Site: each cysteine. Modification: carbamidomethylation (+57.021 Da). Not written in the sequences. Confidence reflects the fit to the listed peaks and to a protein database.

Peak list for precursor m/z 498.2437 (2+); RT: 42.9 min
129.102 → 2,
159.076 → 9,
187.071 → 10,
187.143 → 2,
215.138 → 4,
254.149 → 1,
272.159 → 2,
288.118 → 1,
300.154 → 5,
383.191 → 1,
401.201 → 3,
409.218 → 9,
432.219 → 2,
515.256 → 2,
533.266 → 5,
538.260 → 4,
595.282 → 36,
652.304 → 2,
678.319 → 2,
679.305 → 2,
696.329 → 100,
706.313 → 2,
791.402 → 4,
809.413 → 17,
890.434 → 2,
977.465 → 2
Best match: DAITGEARY (99%)
Molecular formula: C42H66N12O16
Monoisotopic mass: 994.4720 Da
Precursor error: +0.9 ppm
Matched intensity: 93%
Measured neutral mass: 994.473 Da
Order not fixed by the main ion series: D1-A2, A7-Y9
Identified fragments:
y(6)	696.329
y(5)	595.282
y(7)	809.413
b(2)	187.071
a(2)	159.076
y(3)	409.218
b(3)	300.154
y(7)-H2O	791.402
int(IT)	215.138
y(4)	538.260
b(4)	401.201
int(IT-CO)	187.143
y(6)-NH3	679.305
y(8)-NH3^2+	432.219
y(6)-H2O	678.319
a(3)	272.159
b(4)-H2O	383.191
int(TGE)	288.118

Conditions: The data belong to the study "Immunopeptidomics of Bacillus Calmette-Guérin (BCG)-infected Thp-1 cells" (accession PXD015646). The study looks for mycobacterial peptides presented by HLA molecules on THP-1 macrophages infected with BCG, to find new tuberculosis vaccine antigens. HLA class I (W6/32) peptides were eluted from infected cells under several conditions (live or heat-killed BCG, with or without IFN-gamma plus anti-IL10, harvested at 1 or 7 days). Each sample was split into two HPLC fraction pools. Recorded for this sample: organism: Homo sapiens infected with Mycobacterium bovis BCG; strain: THP-1; material: macrophage-like cells (PMA-differentiated); treatment: infection with BCG-GFP; extract: HLA class I-bound peptides (W6/32 immunoprecipitation); fraction: pooled even HPLC fractions. Enzyme: none (no digestion step). Acquired on Orbitrap Fusion Lumos.